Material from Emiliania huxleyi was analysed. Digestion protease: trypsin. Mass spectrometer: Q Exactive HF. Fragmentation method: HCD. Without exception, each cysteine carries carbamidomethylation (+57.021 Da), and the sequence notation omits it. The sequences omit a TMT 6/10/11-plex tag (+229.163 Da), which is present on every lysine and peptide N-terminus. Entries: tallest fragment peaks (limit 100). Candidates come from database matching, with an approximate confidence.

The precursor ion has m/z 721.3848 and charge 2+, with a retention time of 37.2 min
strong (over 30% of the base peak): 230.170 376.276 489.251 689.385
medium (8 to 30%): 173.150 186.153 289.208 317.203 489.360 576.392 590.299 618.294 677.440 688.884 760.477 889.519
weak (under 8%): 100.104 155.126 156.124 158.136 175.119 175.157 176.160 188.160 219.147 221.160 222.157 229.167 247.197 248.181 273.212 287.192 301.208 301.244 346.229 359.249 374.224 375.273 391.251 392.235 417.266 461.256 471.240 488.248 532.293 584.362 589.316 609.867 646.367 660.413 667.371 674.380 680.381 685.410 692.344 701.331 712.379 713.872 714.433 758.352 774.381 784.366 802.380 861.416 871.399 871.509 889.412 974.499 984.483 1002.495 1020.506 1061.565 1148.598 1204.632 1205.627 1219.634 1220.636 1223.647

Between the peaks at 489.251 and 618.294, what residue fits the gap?
The gap comes to 129.043. The residue that fits is glutamate (E), residue mass 129.043.

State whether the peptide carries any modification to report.
Yes. Mods: oxidation on M5.

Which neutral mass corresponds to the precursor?
1440.755 Da, where the mass equals 2 times (m/z − 1.00728).

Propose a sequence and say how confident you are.
SGDEM(+15.99)TSLK
Posterior probability: 0.99

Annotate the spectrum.
- 230.170: cleaved tag
- 289.208: a1+
- 317.203: b1+
- 346.229: a2+
- 359.249: y1-NH3+
- 374.224: b2+
- 376.276: y1+
- 461.256: a3+
- 471.240: b3-H2O+
- 489.251: b3+
- 489.360: y2+
- 576.392: y3+
- 590.299: a4+
- 618.294: b4+
- 660.413: y4-NH3+
- 677.440: y4+
- 689.385: precursor-CH4SO++
- 701.331: b5-CH4SO+
- 712.379: precursor-H2O++
- 760.477: y5-CH4SO+
- 802.380: b6-CH4SO+
- 889.412: b7-CH4SO+
- 889.519: y6-CH4SO+
- 1002.495: b8-CH4SO+
- 1061.565: y8-CH4SO+

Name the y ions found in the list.
y1, y2, y3 and y4.